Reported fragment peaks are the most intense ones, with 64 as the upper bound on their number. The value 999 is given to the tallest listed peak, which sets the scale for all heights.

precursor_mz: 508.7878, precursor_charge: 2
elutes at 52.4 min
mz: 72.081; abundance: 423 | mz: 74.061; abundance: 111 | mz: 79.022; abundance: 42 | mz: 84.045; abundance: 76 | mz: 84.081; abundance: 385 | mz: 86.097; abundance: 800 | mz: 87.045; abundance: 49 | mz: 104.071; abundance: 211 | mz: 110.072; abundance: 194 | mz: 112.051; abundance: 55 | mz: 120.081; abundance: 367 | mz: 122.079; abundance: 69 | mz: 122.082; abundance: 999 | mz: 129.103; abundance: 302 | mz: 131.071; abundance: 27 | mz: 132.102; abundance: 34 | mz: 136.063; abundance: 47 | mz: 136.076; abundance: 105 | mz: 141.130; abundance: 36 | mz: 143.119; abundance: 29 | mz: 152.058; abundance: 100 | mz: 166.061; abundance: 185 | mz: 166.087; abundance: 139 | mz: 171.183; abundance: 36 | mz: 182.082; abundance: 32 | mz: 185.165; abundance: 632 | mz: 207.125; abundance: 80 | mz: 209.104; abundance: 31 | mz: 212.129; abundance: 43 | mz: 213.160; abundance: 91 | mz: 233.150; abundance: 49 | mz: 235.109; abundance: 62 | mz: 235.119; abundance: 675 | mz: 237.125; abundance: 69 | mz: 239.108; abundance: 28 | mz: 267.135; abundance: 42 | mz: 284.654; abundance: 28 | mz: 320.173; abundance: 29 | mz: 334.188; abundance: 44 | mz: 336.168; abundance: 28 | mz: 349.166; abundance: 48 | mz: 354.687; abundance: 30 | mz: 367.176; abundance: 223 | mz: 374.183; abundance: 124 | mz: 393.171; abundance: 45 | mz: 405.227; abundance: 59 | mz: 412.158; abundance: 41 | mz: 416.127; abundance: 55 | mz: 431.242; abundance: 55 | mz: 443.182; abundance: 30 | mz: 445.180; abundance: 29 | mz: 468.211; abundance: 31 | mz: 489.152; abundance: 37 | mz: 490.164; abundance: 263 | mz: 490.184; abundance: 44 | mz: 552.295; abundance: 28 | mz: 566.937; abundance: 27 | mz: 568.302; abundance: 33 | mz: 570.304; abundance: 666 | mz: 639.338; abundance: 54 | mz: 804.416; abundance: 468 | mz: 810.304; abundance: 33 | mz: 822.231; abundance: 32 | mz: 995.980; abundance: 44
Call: VIPHPVHAF
ID confidence: probable
Lower-ranked matches: none in contention
Modifications: none
Calculated monoisotopic mass: 1015.5603 Da
Explained intensity: 54%
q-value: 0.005
From protein: E3 ubiquitin-protein ligase Arkadia (RNF111, Q6ZNA4)
Measured neutral mass: 1015.561 Da
Order not shown by the fragments: V1-I2, P3-H4, P5-V6
Fragment assignments: 72.081 (immonium V), 86.097 (immonium L/I), 110.072 (immonium H), 120.081 (immonium F), 166.087 (y1), 185.165 (a2), 207.125 (int(PH-CO)), 209.104 (int(HA)), 213.160 (b2), 235.119 (int(PH)), 237.125 (y2), 334.188 (int(HPV)), 374.183 (y3), 405.227 (int(PVHA)), 431.242 (int(PHPV)), 568.302 (int(PHPVH)), 570.304 (y5), 639.338 (int(PHPVHA)), 804.416 (y7)

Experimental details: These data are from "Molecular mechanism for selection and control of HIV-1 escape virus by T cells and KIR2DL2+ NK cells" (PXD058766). The study's record names Homo sapiens and Human immunodeficiency virus 1. Conditions of this sample: strain: CD4.221-C*12:02; material: B lymphoblastoid cells; treatment: HIV-1 NL4-3 PolV472A infection; genotype: virus Pol V472A mutant; time: 3 days post infection; extract: HLA class I peptides (W6/32 immunoprecipitation); fraction: odd fraction pool. The samples were not digested with a protease. The experiment used Q Exactive HF as its mass spectrometer.